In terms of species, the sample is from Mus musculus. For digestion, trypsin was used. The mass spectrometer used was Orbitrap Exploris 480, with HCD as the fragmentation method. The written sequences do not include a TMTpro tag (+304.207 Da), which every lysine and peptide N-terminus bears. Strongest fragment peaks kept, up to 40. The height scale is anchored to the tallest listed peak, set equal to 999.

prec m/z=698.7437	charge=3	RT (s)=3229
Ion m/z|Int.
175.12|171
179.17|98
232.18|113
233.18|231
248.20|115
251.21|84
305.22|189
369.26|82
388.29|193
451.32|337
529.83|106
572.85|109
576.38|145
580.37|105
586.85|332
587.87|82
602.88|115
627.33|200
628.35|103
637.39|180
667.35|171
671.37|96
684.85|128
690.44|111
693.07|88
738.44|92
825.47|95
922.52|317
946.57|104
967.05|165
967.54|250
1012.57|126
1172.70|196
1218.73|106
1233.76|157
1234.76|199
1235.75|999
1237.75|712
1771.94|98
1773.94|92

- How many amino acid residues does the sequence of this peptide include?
  Length: 11 residues.

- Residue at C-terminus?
  Residue: lysine (K).

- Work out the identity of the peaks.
  305.22 cleaved tag, 369.26 b1++, 451.32 y1, 529.83 b4++, 580.37 y2, 586.85 b5++, 637.39 y3, 693.07 parent-NH3+++, 738.44 y4, 825.47 y5, 922.52 y6, 1172.70 b5

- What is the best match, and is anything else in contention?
  KYGTNPSTGEK 99%

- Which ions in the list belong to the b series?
  b1, b4 and b5.